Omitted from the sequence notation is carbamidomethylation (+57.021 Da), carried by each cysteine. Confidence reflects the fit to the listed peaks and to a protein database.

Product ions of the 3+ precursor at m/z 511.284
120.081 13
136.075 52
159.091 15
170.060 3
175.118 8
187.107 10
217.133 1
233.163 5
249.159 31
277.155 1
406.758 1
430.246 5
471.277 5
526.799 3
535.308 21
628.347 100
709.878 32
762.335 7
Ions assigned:
136.075  imm. Y
159.091  imm. W
175.118  y1
249.159  a2
277.155  b2
406.758  y7²⁺
471.277  y8²⁺
526.799  y9-NH3²⁺
535.308  y9²⁺
628.347  y10²⁺
709.878  y11²⁺
Match: LYWQELIRPSAR
Assignment confidence: 99%
PTMs: none
Calculated mass: 1530.8307 Da
Explained intensity: 86%
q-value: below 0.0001
Protein's organism: Pseudomonas putida

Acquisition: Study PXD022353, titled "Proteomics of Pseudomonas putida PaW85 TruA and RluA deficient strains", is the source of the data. This one is from Pseudomonas putida KT2440. Experimental condition: strain: PaW85 (KT2440 isogenic); material: whole cells; genotype: rluA deletion; medium: M9 glucose + casamino acids; time: mid-log phase. Peptides were generated by digestion with trypsin. The experiment used LTQ Orbitrap XL as its mass spectrometer.